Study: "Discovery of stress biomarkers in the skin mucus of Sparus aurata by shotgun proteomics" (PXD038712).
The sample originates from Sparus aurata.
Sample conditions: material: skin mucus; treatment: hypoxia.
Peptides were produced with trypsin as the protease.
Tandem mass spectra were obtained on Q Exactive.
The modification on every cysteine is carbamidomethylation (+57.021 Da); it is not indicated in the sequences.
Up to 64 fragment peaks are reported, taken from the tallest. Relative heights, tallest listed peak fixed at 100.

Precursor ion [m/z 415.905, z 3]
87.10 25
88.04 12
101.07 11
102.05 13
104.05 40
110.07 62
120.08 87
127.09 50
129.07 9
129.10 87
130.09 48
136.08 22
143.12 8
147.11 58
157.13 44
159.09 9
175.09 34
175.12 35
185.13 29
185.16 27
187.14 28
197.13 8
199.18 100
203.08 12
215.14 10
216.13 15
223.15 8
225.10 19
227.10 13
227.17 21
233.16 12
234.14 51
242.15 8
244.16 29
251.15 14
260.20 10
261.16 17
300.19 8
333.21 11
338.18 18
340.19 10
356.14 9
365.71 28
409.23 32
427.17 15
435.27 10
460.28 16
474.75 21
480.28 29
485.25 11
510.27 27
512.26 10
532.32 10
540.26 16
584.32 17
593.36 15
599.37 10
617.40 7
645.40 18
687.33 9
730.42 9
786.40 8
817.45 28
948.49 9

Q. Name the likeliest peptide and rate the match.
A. LLAMSHIFVSK (prob. 99%)

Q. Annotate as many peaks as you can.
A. 199.18: a2; 120.08: imm F; 129.10: y1-H2O; 110.07: imm H; 147.11: y1; 234.14: y2; 130.09: y1-NH3; 157.13: LA-CO internal; 104.05: imm M; 175.09: AM-CO internal; 409.23: y7 2+; 185.13: LA internal; 480.28: y4; 365.71: y6 2+; 817.45: y7; 510.27: y9 2+; 474.75: y8 2+; 227.17: b2; 225.10: SH internal; 338.18: SHI internal; 261.16: IF internal; 593.36: y5; 216.13: y2-H2O; 427.17: AMSH internal; 251.15: HI internal; 233.16: IF-CO internal; 203.08: AM internal; 333.21: y3; 485.25: SHIF internal; 730.42: y6; 948.49: y8; 356.14: MSH internal; 223.15: HI-CO internal

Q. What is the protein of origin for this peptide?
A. Cytoplasmic dynein 1 heavy chain 1 (DYNC1H1, A0A671V6I0), residues 3997 to 4007.

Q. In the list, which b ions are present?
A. b2.

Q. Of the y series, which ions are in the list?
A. y1, y2, y3, y4, y5, y6, y7, y8 and y9.